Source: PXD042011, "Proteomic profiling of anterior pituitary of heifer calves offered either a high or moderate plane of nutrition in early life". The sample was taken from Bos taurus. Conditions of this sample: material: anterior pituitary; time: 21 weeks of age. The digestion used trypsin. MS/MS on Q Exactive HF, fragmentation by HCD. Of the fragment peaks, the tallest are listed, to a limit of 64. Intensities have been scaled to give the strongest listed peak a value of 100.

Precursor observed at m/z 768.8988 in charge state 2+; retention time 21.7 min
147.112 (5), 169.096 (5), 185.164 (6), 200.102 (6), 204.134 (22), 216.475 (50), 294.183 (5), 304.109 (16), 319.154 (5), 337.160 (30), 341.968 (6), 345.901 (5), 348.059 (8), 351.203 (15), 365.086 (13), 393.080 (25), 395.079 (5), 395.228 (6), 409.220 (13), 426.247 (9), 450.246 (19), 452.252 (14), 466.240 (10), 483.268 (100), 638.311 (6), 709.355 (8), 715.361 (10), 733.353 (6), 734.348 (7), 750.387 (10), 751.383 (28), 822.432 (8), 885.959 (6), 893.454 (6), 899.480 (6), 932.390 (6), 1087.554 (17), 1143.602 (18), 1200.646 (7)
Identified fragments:
m/z 337.16: b3
m/z 204.13: y1
m/z 450.25: b4
m/z 1087.55: y9
m/z 351.20: y2
m/z 452.25: y3
m/z 715.36: b6
m/z 822.43: y7
m/z 709.36: y6
m/z 1200.65: y10
m/z 638.31: y5
m/z 200.10: b2
m/z 899.48: b8
m/z 319.15: b3-H2O
ID: AQHLHQLAADTFK[Carbamidomethyl], possible / AQHLHQLAAD[Carbamidomethyl]TFK, unlikely
Same sequence; the site is what is uncertain.
Neutral mass: 1535.783 Da